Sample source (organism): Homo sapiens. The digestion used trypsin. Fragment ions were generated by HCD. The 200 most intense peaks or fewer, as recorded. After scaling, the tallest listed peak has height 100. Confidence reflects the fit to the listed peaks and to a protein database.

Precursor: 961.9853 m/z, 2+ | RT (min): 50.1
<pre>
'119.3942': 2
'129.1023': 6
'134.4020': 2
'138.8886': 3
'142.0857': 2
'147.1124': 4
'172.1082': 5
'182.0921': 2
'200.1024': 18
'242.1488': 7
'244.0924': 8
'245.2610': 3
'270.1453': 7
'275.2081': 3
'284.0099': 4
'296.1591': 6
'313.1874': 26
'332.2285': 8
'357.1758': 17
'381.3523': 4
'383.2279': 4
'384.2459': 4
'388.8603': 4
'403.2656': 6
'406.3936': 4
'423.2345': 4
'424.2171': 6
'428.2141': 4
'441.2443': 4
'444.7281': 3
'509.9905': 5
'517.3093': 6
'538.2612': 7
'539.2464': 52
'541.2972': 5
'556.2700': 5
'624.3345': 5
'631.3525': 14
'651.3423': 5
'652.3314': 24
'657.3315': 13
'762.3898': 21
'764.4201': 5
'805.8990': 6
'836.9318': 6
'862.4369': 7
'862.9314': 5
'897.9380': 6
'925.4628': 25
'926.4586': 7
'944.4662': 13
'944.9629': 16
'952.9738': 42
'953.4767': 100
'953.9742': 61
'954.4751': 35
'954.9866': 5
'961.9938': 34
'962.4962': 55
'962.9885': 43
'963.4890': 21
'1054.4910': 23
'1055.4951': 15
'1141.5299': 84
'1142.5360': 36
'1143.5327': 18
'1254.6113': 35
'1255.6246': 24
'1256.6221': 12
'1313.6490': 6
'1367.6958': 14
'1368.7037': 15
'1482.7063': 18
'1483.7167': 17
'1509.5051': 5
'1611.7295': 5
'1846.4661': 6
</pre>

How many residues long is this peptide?
It has 17 residues.

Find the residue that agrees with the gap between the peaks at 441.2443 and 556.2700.
Measured gap 115.0257 versus residue mass 115.0269: a match to aspartate (D).

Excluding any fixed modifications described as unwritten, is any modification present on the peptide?
No, there is none to report.

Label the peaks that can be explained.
[(147.11, "y1"), (275.21, "y2"), (332.23, "y3"), (403.27, "y4"), (517.31, "y5"), (631.35, "y6"), (762.39, "y7"), (925.46, "y8"), (1054.49, "y9"), (1141.53, "y10"), (1254.61, "y11"), (1367.70, "y12"), (805.90, "y14 2+"), (862.44, "y15 2+"), (200.10, "b2"), (313.19, "b3"), (441.24, "b4"), (556.27, "b5"), (129.10, "y1-H2O"), (182.09, "b2-H2O"), (296.16, "b3-NH3"), (423.23, "b4-H2O"), (424.22, "b4-NH3"), (538.26, "b5-H2O"), (539.25, "b5-NH3"), (651.34, "b6-H2O"), (652.33, "b6-NH3"), (764.42, "b7-H2O"), (172.11, "a2"), (952.97, "precursor-H2O 2+"), (953.48, "precursor-NH3 2+"), (242.15, "int(LQ)"), (244.09, "int(QD)"), (357.18, "int(LQD)"), (428.21, "int(ALQD)"), (862.93, "y15 2+ 13C"), (926.46, "y8 13C"), (953.97, "precursor-NH3 2+ 13C"), (954.48, "precursor-NH3 2+ 13C2"), (1055.50, "y9 13C"), (1142.54, "y10 13C"), (1143.53, "y10 13C2"), (1255.62, "y11 13C"), (1256.62, "y11 13C2"), (1368.70, "y12 13C")]

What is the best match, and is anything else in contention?
QALQDLLSEYMNNAGKK (99%)

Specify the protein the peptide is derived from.
Catenin alpha-3 (CTNNA3, Q9UI47), residues 337 to 353.

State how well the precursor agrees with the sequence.
The calculated m/z equals 961.9857; accordingly, the error equals -0.4 ppm.

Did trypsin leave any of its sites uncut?
Count: 1. Location: after K16.

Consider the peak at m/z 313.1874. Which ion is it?
m/z 313.1874 is identified as b3, representing the first 3 residues (QAL), charge 1+.